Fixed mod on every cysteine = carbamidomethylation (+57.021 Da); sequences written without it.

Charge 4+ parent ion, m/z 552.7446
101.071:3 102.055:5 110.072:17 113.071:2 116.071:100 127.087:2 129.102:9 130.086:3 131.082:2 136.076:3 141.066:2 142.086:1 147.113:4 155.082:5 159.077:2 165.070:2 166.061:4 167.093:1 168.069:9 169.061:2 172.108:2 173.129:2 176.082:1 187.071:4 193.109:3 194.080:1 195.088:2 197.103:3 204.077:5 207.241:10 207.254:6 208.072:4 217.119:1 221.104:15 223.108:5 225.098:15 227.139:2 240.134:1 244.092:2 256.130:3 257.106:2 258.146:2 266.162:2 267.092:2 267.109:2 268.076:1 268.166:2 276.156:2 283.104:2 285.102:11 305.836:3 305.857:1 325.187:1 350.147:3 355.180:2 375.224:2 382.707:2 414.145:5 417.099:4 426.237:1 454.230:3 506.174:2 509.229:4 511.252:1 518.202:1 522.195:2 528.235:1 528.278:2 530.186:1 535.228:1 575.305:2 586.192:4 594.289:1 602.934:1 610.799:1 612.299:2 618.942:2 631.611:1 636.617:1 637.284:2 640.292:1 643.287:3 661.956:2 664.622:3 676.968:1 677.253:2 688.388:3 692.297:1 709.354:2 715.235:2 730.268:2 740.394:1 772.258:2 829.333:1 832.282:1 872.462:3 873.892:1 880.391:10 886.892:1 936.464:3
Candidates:
1) M[Oxidation]HEGDEGP[Oxidation]GHHHKPGLGEGTP [25%]
2) MH[Oxidation]EGDEGP[Oxidation]GHHHKPGLGEGTP [5%]
The doubt is over which residue is modified.
Ions assigned, taking the likeliest candidate:
y1: 116.071
imm. H: 110.072
b2-CH4SO: 221.104
b2: 285.102
imm. E: 102.055
b3: 414.145
b5: 586.192
internal-PGLGE: 454.230
b3-CH4SO: 350.147
y3-H2O: 256.130
b19^3+: 664.622
b7: 772.258
y8-H2O: 709.354
internal-PGL: 268.166
y7-H2O: 612.299
b6: 715.235
b12^2+: 677.253
b2-H2O: 267.092
b5-CH4SO: 522.195
a2: 257.106
internal-GEG: 244.092
internal-PGLGEG: 511.252
y2: 217.119
internal-PGLG: 325.187

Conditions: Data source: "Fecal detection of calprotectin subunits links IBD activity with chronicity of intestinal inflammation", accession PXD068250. Sample source (organism): Homo sapiens. Digestion: trypsin. The mass spectrometer used was Orbitrap Eclipse, with HCD as the fragmentation method.